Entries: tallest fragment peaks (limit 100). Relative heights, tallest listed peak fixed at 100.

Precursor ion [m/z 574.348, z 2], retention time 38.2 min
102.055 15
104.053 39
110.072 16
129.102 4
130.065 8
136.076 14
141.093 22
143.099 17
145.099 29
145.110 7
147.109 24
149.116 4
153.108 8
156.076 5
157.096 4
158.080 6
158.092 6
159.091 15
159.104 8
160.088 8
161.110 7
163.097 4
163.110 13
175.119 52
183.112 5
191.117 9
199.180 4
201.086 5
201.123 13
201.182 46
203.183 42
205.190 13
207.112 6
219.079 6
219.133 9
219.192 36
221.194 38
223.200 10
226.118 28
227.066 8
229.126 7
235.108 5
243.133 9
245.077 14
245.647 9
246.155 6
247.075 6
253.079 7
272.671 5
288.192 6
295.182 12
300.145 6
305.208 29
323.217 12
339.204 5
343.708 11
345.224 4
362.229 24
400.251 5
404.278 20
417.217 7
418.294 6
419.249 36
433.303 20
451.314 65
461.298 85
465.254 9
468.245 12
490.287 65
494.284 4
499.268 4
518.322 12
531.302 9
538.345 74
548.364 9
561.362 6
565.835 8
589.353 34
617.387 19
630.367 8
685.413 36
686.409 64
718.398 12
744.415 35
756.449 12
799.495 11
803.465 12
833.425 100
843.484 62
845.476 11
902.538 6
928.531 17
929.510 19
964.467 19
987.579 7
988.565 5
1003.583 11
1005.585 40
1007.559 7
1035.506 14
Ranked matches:
  (itraq8)-VNVWVAR - moderate
Measured neutral mass: 1146.681 Da
Fragment annotation:
y1-NH3: 158.09
imm W: 159.09
y1: 175.12
y2-NH3: 229.13
y2: 246.16
y3: 345.22
b1: 404.28
b2: 518.32
y4: 531.30
p-NH3^2: 565.84
b3: 617.39
y5: 630.37
y6: 744.42
b4: 803.47
b5: 902.54

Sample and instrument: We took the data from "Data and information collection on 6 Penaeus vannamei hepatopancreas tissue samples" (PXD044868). The sample comes from Penaeus vannamei. Sample conditions: material: hepatopancreas; treatment: white spot syndrome virus infection; time: 12 h post infection. enzyme=trypsin. Data were collected on Q Exactive HF.